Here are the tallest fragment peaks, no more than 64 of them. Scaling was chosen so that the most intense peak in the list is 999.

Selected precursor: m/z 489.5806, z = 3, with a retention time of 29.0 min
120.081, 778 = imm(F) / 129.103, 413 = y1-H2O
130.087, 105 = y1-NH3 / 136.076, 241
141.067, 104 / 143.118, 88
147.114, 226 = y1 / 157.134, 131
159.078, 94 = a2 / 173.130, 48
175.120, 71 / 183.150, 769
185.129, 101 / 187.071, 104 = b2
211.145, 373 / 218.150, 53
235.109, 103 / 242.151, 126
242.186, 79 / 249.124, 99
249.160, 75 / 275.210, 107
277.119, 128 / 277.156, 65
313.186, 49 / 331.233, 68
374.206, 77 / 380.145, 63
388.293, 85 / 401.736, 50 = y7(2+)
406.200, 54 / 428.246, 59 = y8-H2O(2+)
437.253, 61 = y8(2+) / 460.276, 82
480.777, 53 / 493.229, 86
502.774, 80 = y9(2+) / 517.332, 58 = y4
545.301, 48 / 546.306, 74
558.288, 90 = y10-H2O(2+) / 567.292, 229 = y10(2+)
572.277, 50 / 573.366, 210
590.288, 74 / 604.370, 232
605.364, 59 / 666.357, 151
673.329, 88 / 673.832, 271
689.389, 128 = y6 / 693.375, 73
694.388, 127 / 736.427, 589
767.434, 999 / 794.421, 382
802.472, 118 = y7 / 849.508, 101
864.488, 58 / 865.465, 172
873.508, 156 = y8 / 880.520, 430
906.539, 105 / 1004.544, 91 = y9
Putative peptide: ADFEMALN[Deamidated]GIKEK
Chance of being right: 95%
PTMs: deamidation on N8 | Formula: C64H103N15O22S | Share of listed intensity explained: 27% | Backbone bonds with an ion: 8 of 12 | From protein: Elongation factor G (C3Y92_19550, A0A4P6HPS9) | Residues: 140-152 | Order not shown by the fragments: A1-D2, N8-G9, I10-E12

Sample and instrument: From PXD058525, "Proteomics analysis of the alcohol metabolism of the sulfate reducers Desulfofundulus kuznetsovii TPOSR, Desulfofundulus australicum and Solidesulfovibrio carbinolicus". Sample conditions: material: cells; genotype: wild type; treatment: electron donor: methanol; dose: 20 mM; medium: sulfate basal medium with cobalt and vitamin B12; time: mid-exponential phase. The digestion used trypsin. The peptide ions were fragmented by HCD; the mass spectrometer was Orbitrap Exploris 480.